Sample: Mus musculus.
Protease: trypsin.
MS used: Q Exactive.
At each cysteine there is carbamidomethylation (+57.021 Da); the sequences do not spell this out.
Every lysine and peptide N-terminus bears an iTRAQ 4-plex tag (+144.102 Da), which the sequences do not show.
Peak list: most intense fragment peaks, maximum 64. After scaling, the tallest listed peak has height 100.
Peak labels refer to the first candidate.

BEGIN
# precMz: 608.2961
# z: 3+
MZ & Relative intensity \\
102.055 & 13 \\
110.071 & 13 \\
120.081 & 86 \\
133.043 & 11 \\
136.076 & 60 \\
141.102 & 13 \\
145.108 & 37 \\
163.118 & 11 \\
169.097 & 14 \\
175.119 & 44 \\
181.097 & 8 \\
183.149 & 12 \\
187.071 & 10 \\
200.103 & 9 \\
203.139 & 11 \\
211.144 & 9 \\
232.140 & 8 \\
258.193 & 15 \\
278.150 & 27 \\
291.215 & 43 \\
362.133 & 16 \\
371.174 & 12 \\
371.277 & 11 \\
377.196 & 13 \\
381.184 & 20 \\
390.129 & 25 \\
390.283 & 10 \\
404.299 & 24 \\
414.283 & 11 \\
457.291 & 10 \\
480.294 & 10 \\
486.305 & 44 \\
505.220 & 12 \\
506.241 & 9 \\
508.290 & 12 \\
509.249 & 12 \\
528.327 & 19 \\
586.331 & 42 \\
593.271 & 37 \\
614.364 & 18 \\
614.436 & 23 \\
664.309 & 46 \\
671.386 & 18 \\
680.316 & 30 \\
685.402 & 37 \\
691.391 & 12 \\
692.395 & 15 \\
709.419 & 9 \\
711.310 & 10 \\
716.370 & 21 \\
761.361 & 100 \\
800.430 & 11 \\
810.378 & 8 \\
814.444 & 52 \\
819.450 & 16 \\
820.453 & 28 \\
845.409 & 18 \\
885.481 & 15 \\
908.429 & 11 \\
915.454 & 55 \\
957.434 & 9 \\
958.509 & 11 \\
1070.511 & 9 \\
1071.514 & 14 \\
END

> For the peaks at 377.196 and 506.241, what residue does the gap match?
The observed gap, 129.045, agrees with the residue mass of glutamate (E), 129.043.

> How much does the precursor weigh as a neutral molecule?
It comes to 1821.866 Da, via (m/z − 1.00728) × 3.

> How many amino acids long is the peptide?
It has 15 residues.

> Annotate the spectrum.
y1 = 175.119, y3 = 377.196, y4 = 506.241, y5 = 593.271, y6 = 664.309, y7 = 761.361, y7(2+) = 381.184, y8 = 908.429, b1 = 258.193, b2 = 371.277, b3 = 486.305, b4 = 614.364, b5 = 671.386, b6 = 800.430, b7 = 915.454, E immonium = 102.055, F immonium = 120.081, intact tag = 145.108

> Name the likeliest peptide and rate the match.
ILDQGEDFPASEMAR
Estimated probability: 99%

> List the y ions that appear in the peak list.
y1, y3, y4, y5, y6, y7 and y8.